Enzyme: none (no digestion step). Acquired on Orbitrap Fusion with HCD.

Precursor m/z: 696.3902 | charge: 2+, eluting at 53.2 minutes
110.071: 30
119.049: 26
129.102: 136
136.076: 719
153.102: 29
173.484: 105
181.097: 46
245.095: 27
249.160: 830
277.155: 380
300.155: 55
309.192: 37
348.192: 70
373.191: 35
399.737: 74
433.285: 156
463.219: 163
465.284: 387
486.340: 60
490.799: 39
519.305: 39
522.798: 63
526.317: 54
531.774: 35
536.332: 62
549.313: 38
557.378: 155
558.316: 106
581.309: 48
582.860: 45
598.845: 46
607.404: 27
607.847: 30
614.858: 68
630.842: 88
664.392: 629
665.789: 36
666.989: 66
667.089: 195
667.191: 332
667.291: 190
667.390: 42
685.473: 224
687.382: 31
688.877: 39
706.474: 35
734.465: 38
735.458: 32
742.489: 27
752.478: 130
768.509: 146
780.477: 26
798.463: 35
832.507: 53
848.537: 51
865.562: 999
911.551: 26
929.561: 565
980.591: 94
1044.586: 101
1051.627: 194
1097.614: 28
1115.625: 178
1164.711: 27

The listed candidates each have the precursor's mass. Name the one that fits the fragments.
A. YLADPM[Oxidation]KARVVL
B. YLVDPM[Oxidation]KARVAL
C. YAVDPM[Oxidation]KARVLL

Answer: A (YLADPM[Oxidation]KARVVL).

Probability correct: 0.99
Assignments: imm Y 136.076 | PM[Oxidation] internal 245.095 | a2 249.160 | b2 277.155 | LAD internal 300.155 | b3 348.192 | PM[Oxidation]K internal 373.191 | y8-CH4SO²⁺ 433.285 | b4 463.219 | y8²⁺ 465.284 | y4 486.340 | y9-CH4SO²⁺ 490.799 | y9²⁺ 522.798 | y10-CH4SO²⁺ 526.317 | b9²⁺ 531.774 | y10-H2O²⁺ 549.313 | y5 557.378 | y10²⁺ 558.316 | b10²⁺ 581.309 | y11-CH4SO²⁺ 582.860 | y11²⁺ 614.858 | b11²⁺ 630.842 | precursor-CH4SO²⁺ 664.392 | y6 685.473 | precursor-H2O²⁺ 687.382 | y7-CH4SO 768.509 | y7 832.507 | y8-CH4SO 865.562 | y8 929.561 | y9-CH4SO 980.591 | y9 1044.586 | y10-CH4SO 1051.627 | y10-H2O 1097.614 | y10 1115.625 | y11-CH4SO 1164.711